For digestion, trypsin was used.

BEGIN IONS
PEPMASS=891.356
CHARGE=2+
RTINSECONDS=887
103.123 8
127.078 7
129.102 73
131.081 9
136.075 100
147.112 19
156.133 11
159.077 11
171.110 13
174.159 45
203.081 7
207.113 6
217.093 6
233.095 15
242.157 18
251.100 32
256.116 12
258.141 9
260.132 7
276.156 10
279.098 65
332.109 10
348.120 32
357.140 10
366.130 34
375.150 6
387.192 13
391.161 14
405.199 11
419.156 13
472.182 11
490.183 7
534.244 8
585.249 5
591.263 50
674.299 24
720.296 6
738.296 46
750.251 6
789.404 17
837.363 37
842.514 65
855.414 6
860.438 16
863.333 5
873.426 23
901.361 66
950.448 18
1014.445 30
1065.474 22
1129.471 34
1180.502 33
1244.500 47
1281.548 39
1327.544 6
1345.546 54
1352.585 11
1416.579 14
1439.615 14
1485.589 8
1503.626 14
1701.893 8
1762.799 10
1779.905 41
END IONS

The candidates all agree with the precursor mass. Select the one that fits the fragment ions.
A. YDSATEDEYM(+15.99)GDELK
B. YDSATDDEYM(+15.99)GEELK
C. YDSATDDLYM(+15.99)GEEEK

YDSATDDLYM(+15.99)GEEEK, choice C. Matched b and y ions: 7 for A, 9 for B and 15 for C.

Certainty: almost certain, 99%
Assigned peaks: 129.102 [y1-H2O], 131.081 [int(SA-CO)], 136.075 [Y immonium], 147.112 [y1], 159.077 [int(SA)], 251.100 [a2], 276.156 [y2], 279.098 [b2], 332.109 [int(TDD)], 348.120 [b3-H2O], 366.130 [b3], 375.150 [int(DSAT)], 387.192 [y3-H2O], 405.199 [y3], 419.156 [b4-H2O], 534.244 [y4], 591.263 [y5], 674.299 [y6-CH4SO], 738.296 [y6], 750.251 [b7-H2O], 837.363 [y7-CH4SO], 901.361 [y7], 950.448 [y8-CH4SO], 1014.445 [y8], 1065.474 [y9-CH4SO], 1129.471 [y9], 1180.502 [y10-CH4SO], 1244.500 [y10], 1281.548 [y11-CH4SO], 1327.544 [y11-H2O], 1345.546 [y11], 1352.585 [y12-CH4SO], 1416.579 [y12], 1439.615 [y13-CH4SO], 1503.626 [y13]